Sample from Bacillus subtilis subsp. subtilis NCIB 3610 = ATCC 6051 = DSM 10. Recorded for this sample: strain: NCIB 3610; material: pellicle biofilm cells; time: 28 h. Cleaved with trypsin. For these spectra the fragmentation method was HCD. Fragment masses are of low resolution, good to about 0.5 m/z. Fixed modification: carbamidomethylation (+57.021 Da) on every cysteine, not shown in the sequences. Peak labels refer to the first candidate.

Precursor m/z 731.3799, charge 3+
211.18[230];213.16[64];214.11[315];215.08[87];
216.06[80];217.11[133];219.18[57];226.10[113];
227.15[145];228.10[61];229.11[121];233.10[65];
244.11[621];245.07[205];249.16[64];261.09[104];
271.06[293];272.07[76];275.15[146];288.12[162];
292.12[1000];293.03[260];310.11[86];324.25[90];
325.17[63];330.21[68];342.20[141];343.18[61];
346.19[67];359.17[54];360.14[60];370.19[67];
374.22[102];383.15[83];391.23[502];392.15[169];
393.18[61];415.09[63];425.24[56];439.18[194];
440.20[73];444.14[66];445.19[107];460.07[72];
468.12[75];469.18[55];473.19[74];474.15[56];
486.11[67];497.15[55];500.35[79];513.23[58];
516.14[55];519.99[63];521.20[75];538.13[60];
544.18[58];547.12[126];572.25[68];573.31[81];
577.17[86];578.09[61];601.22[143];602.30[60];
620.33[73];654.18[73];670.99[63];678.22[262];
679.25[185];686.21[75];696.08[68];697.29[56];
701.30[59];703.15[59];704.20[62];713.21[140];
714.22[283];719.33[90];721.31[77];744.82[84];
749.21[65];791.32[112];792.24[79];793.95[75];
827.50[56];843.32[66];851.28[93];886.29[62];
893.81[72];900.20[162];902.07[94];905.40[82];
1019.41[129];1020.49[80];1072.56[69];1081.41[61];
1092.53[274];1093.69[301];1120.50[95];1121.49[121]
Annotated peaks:
mz,ion
244.11,y2
391.23,y3
577.17,y4
678.22,y5
791.32,y6
905.40,y7
1019.41,y8
1120.50,y9
292.12,b2
601.22,b5
714.22,b6
886.29,b8
1072.56,b9
226.10,y2-H2O
227.15,y2-NH3
573.31,a5
374.22,y3-NH3 or b3-NH3
392.15,y3 isotope
602.30,b5 isotope
1020.49,y8 isotope
Matches:
1. YQVPLIDGWTNNITWFPK, near certain, 99%
Modified residues: none; Calculated mass: 2191.1102 Da; Share of listed intensity explained: 35%; Bonds covered: 12 of 17; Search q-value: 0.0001; From protein: SPbeta prophage-derived uncharacterized protein YopA (yopA, O31937); Position in protein: 237-254; Taxon: Bacillus subtilis; Measured neutral mass: 2191.118 Da; Order not fixed by the main ion series: Y1-Q2, V3-L5, D7-G8, P17-K18